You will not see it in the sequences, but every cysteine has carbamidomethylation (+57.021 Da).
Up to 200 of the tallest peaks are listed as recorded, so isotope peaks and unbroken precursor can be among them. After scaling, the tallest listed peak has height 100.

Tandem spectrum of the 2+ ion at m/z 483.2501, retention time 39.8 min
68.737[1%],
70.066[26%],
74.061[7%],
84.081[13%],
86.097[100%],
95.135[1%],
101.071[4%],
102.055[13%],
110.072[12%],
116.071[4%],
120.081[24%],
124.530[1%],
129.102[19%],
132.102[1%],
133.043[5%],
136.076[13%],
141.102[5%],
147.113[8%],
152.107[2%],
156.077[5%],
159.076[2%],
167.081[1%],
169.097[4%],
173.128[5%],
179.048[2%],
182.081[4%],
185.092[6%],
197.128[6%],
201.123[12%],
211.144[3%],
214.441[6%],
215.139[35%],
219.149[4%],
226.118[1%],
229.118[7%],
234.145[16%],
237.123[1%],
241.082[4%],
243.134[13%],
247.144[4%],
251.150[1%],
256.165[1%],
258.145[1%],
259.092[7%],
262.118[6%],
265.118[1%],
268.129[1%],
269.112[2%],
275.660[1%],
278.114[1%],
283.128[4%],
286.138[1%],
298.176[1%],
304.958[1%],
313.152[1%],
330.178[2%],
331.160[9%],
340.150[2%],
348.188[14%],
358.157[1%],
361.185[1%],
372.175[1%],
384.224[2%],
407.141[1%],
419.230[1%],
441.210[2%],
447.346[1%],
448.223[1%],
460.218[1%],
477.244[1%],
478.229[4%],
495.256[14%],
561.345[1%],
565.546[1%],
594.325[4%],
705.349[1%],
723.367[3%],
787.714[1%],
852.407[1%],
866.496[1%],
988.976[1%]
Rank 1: LEEVFNSK
Probability: 0.99
Alternatives: n/a
Modifications: none | Elemental formula: C43H68N10O15 | Monoisotopic mass: 964.4866 Da | Backbone bonds with an ion: 7 of 7 | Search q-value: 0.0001 | From protein: Bromodomain-containing factor 1 (BDF1, P35817) | Position in protein: 410-417 | Species: Saccharomyces cerevisiae | Measured neutral mass: 964.486 Da | Order taken from the database: none
Fragment ions:
mz,ion
84.081,immonium K-NH3
86.097,immonium L/I
102.055,immonium E
120.081,immonium F
129.102,y1-H2O
147.113,y1
201.123,internal EV-CO
215.139,a2
219.149,internal VF-CO
229.118,internal EV
234.145,y2
241.082,internal EE-H2O
243.134,b2
247.144,internal VF
259.092,internal EE
262.118,internal FN
330.178,y3-H2O
331.160,y3-NH3
348.188,y3
361.185,internal VFN
372.175,b3
448.223,internal VFNS
477.244,y4-H2O
478.229,y4-NH3
495.256,y4
594.325,y5
723.367,y6
852.407,y7

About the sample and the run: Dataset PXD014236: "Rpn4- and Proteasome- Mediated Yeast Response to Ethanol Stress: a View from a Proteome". The sample material stems from Saccharomyces cerevisiae. Recorded for this sample: medium: YPD. Proteolysis: trypsin. The spectra were recorded on Q Exactive HF.